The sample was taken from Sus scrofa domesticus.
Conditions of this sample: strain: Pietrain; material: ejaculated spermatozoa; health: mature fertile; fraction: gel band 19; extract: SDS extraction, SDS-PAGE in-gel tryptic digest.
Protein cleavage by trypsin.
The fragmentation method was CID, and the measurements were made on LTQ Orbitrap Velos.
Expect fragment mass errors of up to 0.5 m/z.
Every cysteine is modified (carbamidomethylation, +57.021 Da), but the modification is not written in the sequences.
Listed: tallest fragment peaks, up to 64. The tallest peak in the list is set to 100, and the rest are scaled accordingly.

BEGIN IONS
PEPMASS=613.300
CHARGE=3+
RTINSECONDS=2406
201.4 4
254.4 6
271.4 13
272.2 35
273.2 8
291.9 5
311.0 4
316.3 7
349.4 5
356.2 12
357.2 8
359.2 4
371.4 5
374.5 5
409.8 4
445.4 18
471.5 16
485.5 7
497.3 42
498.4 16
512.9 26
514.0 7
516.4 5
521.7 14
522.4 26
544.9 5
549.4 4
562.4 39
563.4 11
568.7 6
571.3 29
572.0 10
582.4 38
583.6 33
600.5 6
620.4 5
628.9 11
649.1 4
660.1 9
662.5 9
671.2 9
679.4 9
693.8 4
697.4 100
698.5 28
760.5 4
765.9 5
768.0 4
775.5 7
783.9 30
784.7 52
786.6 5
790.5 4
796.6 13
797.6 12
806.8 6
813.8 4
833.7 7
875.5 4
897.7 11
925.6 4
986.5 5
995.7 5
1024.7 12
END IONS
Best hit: RNPEPW[+31.9898]ETVDPNVPR [85%]; something else [15%]
Modified residues: dioxidation on W6
Calculated mass: 1836.8755 Da
Share of listed intensity explained: 61%
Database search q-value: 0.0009
Residues whose order the peaks leave open: R1-N2, P3-E4, P5-E7, P14-R15
Fragment matches: [(272.2, "y2"), (349.4, "y6++"), (371.4, "y3"), (471.5, "b7++"), (485.5, "y4"), (497.3, "b4"), (498.4, "b4 13C"), (512.9, "b8-H2O++"), (521.7, "b8++"), (562.4, "b9-H2O++"), (571.3, "b9++"), (582.4, "y5"), (628.9, "b10++"), (662.5, "y11-H2O++"), (671.2, "y11++"), (679.4, "y6-H2O"), (697.4, "y6"), (698.5, "y6 13C"), (783.9, "b13++"), (784.7, "y13++"), (796.6, "y7")]